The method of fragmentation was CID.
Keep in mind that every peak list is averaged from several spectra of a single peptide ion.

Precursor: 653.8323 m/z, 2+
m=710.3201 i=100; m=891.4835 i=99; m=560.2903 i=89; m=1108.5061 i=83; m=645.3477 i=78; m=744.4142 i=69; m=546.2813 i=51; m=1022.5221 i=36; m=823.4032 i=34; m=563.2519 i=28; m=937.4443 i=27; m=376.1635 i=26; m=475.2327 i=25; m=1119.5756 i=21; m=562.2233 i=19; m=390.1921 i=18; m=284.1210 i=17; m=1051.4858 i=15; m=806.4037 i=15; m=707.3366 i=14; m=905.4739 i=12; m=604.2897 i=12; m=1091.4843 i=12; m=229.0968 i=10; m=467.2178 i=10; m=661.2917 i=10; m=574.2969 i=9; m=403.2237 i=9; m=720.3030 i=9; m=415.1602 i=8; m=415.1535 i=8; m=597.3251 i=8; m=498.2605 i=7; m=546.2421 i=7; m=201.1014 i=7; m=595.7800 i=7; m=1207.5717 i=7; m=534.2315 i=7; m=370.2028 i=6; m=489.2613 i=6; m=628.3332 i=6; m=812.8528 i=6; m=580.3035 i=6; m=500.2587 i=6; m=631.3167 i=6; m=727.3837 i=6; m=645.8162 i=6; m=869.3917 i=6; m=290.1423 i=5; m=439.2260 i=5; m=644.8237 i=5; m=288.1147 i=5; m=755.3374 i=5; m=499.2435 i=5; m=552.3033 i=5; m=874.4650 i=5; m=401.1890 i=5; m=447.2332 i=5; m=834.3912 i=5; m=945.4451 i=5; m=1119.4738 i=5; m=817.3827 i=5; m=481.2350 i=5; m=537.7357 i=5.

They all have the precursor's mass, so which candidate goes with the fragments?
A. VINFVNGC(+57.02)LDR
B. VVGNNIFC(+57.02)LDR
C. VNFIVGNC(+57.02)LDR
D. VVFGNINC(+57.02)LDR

VVGNNIFC(+57.02)LDR, choice B. Matched fragment ions of the b and y series: 6 for A, 12 for B, 6 for C and 8 for D.

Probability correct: 99%
Explained peaks: 290.1423 -> y2, 403.2237 -> y3, 563.2519 -> y4, 710.3201 -> y5, 823.4032 -> y6, 937.4443 -> y7, 1051.4858 -> y8, 1108.5061 -> y9, 1207.5717 -> y10, 604.2897 -> y10^2, 370.2028 -> b4, 597.3251 -> b6, 1091.4843 -> y9-17, 595.7800 -> y10-17^2, 467.2178 -> b5-17, 580.3035 -> b6-17, 644.8237 -> p-18^2